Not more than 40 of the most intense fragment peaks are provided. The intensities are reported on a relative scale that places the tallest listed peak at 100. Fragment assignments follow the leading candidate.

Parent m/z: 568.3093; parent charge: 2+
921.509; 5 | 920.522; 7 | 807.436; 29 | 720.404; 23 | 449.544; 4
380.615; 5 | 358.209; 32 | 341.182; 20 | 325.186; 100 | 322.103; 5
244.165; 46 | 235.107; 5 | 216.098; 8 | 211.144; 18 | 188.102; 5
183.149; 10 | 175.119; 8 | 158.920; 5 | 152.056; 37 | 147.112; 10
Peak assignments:
175.119	y_1
720.404	y_6
807.436	y_7
920.522	y_8
216.098	b_2
188.102	a_2
Rank 1: NTLSPSTIFR
Assignment confidence: 90%
Modified residues: none | Molecular formula: C50H82N14O16 | Calculated mass: 1134.6033 Da | Precursor error: +0.6 ppm | Share of listed intensity explained: 21% | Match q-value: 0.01 | Organism: Caenorhabditis elegans

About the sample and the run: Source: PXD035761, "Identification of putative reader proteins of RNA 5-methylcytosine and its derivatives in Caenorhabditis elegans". Sample: Caenorhabditis elegans. The sample: material: whole worm lysate, RNA bait pulldown; time: gravid adult; medium: NGM plates with E. coli HB101. Proteins were subjected to digestion with trypsin. The data come from Q Exactive. Fragment peaks have been charge-reduced to 1+ wherever their charge could be determined.